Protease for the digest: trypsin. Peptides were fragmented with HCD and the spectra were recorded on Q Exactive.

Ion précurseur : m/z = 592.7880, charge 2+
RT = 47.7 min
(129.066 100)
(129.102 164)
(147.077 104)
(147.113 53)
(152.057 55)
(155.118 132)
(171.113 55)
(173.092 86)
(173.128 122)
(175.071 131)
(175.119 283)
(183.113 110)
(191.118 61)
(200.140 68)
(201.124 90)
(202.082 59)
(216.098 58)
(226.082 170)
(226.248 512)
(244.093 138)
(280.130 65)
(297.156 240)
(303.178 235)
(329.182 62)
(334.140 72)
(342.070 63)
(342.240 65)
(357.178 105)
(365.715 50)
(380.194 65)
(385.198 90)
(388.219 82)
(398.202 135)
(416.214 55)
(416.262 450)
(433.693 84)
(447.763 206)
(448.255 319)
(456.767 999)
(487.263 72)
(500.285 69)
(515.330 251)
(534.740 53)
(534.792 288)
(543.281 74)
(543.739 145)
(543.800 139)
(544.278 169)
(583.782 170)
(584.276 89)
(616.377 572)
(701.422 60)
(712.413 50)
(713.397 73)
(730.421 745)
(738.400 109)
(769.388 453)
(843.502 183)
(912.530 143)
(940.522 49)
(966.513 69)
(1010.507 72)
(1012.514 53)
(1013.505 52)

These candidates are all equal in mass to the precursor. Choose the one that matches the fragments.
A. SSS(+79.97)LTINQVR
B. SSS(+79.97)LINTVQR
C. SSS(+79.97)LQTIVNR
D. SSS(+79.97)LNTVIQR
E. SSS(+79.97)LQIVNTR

Chosen: D (SSS(+79.97)LNTVIQR).

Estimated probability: 99%
Ion assignments:
a2	147.077
TV-CO internal	173.128
b2	175.071
y1	175.119
TV-H2O internal	183.113
TV internal	201.124
NT internal	216.098
b3-H3PO4	244.093
y2	303.178
LNT internal	329.182
b3	342.070
b4-H3PO4	357.178
y6²⁺	365.715
y3	416.262
y8-H3PO4²⁺	456.767
y9-H3PO4²⁺	500.285
y4	515.330
p-H3PO4²⁺	543.800
p-H2O²⁺	583.782
p-NH3²⁺	584.276
y5	616.377
y6-H2O	712.413
y6-NH3	713.397
y6	730.421
y7	843.502
y8-H3PO4	912.530
y8	1010.507